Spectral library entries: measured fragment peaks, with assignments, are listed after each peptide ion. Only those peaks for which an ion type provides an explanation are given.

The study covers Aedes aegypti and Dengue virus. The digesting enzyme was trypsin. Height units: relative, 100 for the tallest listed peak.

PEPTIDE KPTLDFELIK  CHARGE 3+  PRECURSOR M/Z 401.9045
84.045 14 E-H2O immonium
84.081 46 K-NH3 immonium
86.097 65 L/I immonium
88.040 16 D immonium
102.055 22 E immonium
120.081 100 F immonium
129.102 37 y1-H2O
130.086 34 y1-NH3
147.113 60 y1
181.097 6 int. PT-H2O
187.144 10 y3++
199.107 5 int. PT
209.128 10 b2-NH3
215.139 9 int. TL
226.155 40 b2
243.134 7 int. EL
249.124 5 int. FE-CO
260.197 28 y2
277.117 14 int. FE
327.202 16 b3
373.280 24 y3
390.202 7 int. FEL
392.145 8 int. DFE
427.218 15 int. PTLD
440.286 14 b4
484.313 15 y4-H2O
502.324 21 y4
537.303 6 b5-H2O
555.313 31 b5
649.391 8 y5
702.382 10 b6
764.416 6 y6
Est. probability: 0.99

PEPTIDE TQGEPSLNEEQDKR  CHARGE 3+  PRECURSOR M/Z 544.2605
157.097 24 int. PS-CO
159.076 14 int. GE-CO
167.081 21 int. PS-H2O
169.061 5 int. GE-H2O
175.119 42 y1
185.092 34 int. PS
187.071 11 int. GE
202.118 10 a2
212.102 15 b2-H2O
230.114 72 b2
244.092 6 int. NE
269.124 5 b3-H2O
287.134 15 b3
303.213 100 y2
412.218 11 int. PSLN
459.718 6 y7++
516.258 14 y8++
546.300 20 y4
559.776 20 y9++
599.791 13 y10-NH3++
608.301 72 y10++
657.324 5 y5-H2O
675.343 28 y5
804.384 36 y6
901.403 16 y7-NH3
918.427 70 y7
1031.505 34 y8
1101.519 9 y9-NH3
1118.542 32 y9
1215.589 24 y10
Est. probability: 0.99